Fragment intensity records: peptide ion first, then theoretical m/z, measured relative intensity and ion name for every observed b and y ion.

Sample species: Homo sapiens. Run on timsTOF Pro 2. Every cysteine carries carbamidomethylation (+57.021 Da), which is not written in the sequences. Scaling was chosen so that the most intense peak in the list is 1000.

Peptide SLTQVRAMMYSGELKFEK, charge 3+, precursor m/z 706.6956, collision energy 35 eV
(423.224 677) <y3>,
(430.230 473) <b4>,
(444.242 224) <b8^2>,
(469.253 687) <y8^2>,
(509.762 483) <b9^2>,
(529.298 532) <b5>,
(550.785 592) <y9^2>,
(551.319 254) <y4>,
(616.305 567) <y10^2>,
(664.403 622) <y5>,
(685.399 239) <b6>,
(717.344 602) <y12^2>,
(727.842 488) <b13^2>,
(756.436 328) <b7>,
(793.445 617) <y6>,
(795.394 1000) <y13^2>,
(844.929 502) <y14^2>,
(848.431 537) <b15^2>,
(850.467 363) <y7>,
(887.477 483) <b8>,
(908.958 353) <y15^2>,
(937.499 677) <y8>,
(959.482 965) <y16^2>,
(986.487 368) <b17^2>,
(1016.024 502) <y17^2>,
(1018.517 582) <b9>,
(1100.562 328) <y9>

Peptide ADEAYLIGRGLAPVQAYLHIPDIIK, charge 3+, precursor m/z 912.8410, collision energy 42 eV
(316.114 818) <b3>,
(373.281 618) <y3>,
(387.151 430) <b4>,
(418.255 733) <y7^2>,
(474.797 55) <y8^2>,
(523.767 630) <b10^2>,
(585.361 358) <y5>,
(615.828 782) <b12^2>,
(655.877 485) <y11^2>,
(663.298 370) <b6>,
(698.445 491) <y6>,
(753.938 1000) <y13^2>,
(776.383 503) <b7>,
(813.436 448) <b16^2>,
(835.504 563) <y7>,
(948.588 442) <y8>,
(981.070 509) <y18^2>,
(989.505 527) <b9>,
(1020.039 643) <b19^2>,
(1037.612 606) <y19^2>,
(1076.581 479) <b20^2>,
(1094.154 727) <y20^2>,
(1111.651 279) <y9>,
(1159.611 279) <b11>,
(1175.686 364) <y21^2>,
(1182.621 836) <b22^2>,
(1230.648 739) <b12>,
(1239.163 509) <b23^2>,
(1295.705 563) <b24^2>,
(1310.747 224) <y11>,
(1426.769 73) <b14>

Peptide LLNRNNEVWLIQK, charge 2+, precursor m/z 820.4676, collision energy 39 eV
(275.171 1000) <y2>,
(388.255 580) <y3>,
(501.340 618) <y4>,
(687.419 588) <y5>,
(786.487 557) <y6>,
(854.448 634) <b7>,
(953.516 924) <b8>,
(1029.573 595) <y8>,
(1139.596 565) <b9>,
(1252.680 763) <b10>,
(1365.764 534) <b11>,
(1493.822 389) <b12>

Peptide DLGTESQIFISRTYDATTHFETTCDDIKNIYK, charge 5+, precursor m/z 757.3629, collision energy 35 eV
(286.140 420) <b3>,
(310.176 340) <y2>,
(387.187 480) <b4>,
(389.745 247) <y6^2>,
(423.260 667) <y3>,
(516.230 180) <b5>,
(537.303 673) <y4>,
(635.311 653) <y10^2>,
(665.398 694) <y5>,
(685.835 753) <y11^2>,
(750.356 1000) <y12^2>,
(778.482 433) <y6>,
(823.890 687) <y13^2>,
(844.405 267) <b8>,
(893.509 367) <y7>,
(949.960 360) <b17^2>,
(993.467 700) <y16^2>,
(1104.557 400) <b10>

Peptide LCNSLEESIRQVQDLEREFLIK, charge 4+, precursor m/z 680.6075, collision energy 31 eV
(260.197 1000) <y2>,
(274.122 655) <b2>,
(388.165 338) <b3>,
(475.197 556) <b4>,
(524.313 838) <y8^2>,
(645.856 753) <y10^2>,
(837.470 605) <y13^2>,
(846.366 591) <b7>,
(1066.571 591) <y17^2>,
(1166.629 493) <y19^2>,
(1174.071 711) <b19^2>,
(1290.705 803) <y10>

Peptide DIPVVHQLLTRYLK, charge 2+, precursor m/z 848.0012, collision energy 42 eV
(260.197 825) <y2>,
(423.260 730) <y3>,
(425.239 1000) <b4>,
(579.361 802) <y4>,
(661.367 746) <b6>,
(789.425 857) <b7>,
(793.493 897) <y6>,
(902.509 667) <b8>,
(906.577 643) <y7>,
(1034.636 563) <y8>,
(1171.695 452) <y9>,
(1270.763 476) <y10>,
(1272.742 905) <b11>

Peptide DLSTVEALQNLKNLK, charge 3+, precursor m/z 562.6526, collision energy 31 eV
(502.335 573) <y4>,
(521.324 598) <y9^2>,
(585.846 1000) <y10^2>,
(615.419 579) <y5>,
(635.380 890) <y11^2>,
(729.420 573) <y13^2>,
(729.462 159) <y6>,
(857.520 323) <y7>,
(970.604 250) <y8>,
(1041.641 457) <y9>,
(1170.684 683) <y10>

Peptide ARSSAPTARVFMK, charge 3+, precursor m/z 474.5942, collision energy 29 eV
(315.178 351) <b3>,
(402.210 603) <b4>,
(425.222 252) <y3>,
(449.746 901) <b9^2>,
(473.247 523) <b5>,
(475.268 1000) <y8^2>,
(499.281 469) <b10^2>,
(510.787 382) <y9^2>,
(524.290 153) <y4>,
(554.303 473) <y10^2>,
(570.299 164) <b6>,
(572.815 794) <b11^2>,
(638.335 668) <b12^2>,
(671.347 176) <b7>,
(680.391 313) <y5>,
(742.384 294) <b8>,
(751.428 489) <y6>,
(852.476 412) <y7>,
(949.529 260) <y8>

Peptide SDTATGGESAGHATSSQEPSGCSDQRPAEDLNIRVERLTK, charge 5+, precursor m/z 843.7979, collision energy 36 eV
(304.114 1000) <b3>,
(375.151 358) <b4>,
(476.199 507) <b5>,
(590.242 223) <b7>,
(621.388 662) <y10^2>,
(622.263 817) <b14^2>,
(719.284 628) <b8>,
(837.846 757) <b18^2>,
(886.372 493) <b19^2>,
(929.888 635) <b20^2>,
(1038.414 480) <b22^2>,
(1142.471 615) <b13>,
(1243.519 453) <b14>,
(1330.551 297) <b15>